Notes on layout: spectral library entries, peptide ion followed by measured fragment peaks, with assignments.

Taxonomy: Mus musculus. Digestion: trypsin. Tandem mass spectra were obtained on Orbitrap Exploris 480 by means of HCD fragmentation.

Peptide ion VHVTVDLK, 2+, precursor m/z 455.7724
110.07 22 imm H
120.08 12
127.09 3
129.07 4
129.10 32 y1-H2O+
130.09 14 y1-NH3+
136.08 5
141.10 3
147.11 43 y1+
157.13 5
158.09 2
159.11 6
164.12 4
166.06 37
167.08 5
169.10 4
173.13 6 internal VT-CO
175.12 14
183.11 2 internal VT-H2O
185.13 3
186.09 3
186.12 22
199.11 3
199.18 3
201.12 12 internal VT
203.12 2
209.14 25 a2+
214.12 3
215.08 3
220.11 28
227.10 3
227.18 2
229.12 5 internal DL
230.13 22
231.11 20
232.14 2
233.10 2
237.13 100 b2+
242.19 7 y2-H2O+
248.14 15
258.12 14
259.11 3
259.14 4
260.20 79 y2+
276.13 4
276.17 12
282.18 2
314.68 3
316.15 5 internal TVD
318.16 3
330.18 4
336.20 27 b3+
338.18 3 internal HVT
350.21 6
357.19 3
358.18 6
363.20 10
375.22 9 y3+
399.20 2
406.17 2
406.24 64 y7++
407.21 32
415.22 9 internal VTVD
419.24 3 b4-H2O+
428.26 3
429.23 5 internal TVDL
437.25 6 b4+
439.72 2
446.64 2
446.72 76
474.29 5 y4+
475.23 3
486.24 2
499.30 5
510.29 2
518.23 10
536.25 68
552.28 30
554.28 6
575.34 29 y5+
602.35 2
604.31 2
628.34 6
633.33 4 b6-H2O+
635.32 64
650.35 3
651.35 30 b6+
651.48 2
656.40 2 y6-H2O+
665.36 4
674.41 76 y6+
682.36 3
683.36 5
686.38 3
699.41 24
725.39 5
782.39 12
797.40 6
811.48 6
910.49 5
P(correct): 0.99

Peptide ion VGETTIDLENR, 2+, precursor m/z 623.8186
110.07 2
127.51 3
127.62 1
129.10 9 a2+
130.05 2
130.09 3
136.08 2
147.11 1
157.10 40 b2+
159.08 3 internal GE-CO
173.13 2
175.12 8 y1+
183.11 2
185.09 8 internal TT-H2O
187.07 15 internal GE
187.14 2 internal TI-CO
195.11 1
201.12 3
203.10 7 internal TT
213.09 6 internal ET-H2O
213.12 2
215.14 3 internal TI
223.11 2
231.10 6 internal ET
244.09 2 internal EN
258.14 6 a3+
270.11 8 internal GET-H2O
272.14 3 y2-NH3+
284.16 1
286.14 25 b3+
288.12 16 internal GET
289.16 18 y2+
296.13 3
298.18 3
314.14 4
330.16 2 internal TID
341.18 3
342.16 3
353.15 5
359.19 2 a4+
369.18 7 b4-H2O+
371.16 8
380.20 2 y6++
387.19 10 b4+
389.17 1 internal GETT
399.23 4
409.21 1
418.21 15 y3+
426.20 2
427.21 2
431.23 1
442.23 2
452.21 9
460.24 2 a5+
463.24 5
466.24 3
470.23 12 b5-H2O+
472.25 3 y8-H2O++
472.74 2 y8-NH3++
481.25 2 y8++
484.24 4
488.23 4 b5+
502.25 1
508.81 1
514.27 1 y4-NH3+
527.76 3
531.29 37 y4+
542.25 2
543.26 1
556.27 6
565.28 10 y10-H2O++
574.34 2
583.31 5 b6-H2O+
596.81 2
597.30 3
601.32 2 b6+
605.81 10
606.30 5
614.81 9 parent-H2O++
629.29 4 y5-NH3+
646.17 2
646.32 100 y5+
742.38 2
759.40 78 y6+
842.43 3 y7-H2O+
860.14 1
860.45 79 y7+
861.65 2
917.47 2
925.47 4
931.46 2
943.49 3 y8-H2O+
944.48 3
961.50 70 y8+
1003.49 3
1072.53 4
1090.53 13 y9+
1129.56 7 y10-H2O+
1147.56 56 y10+
1147.89 2
P(correct): 0.99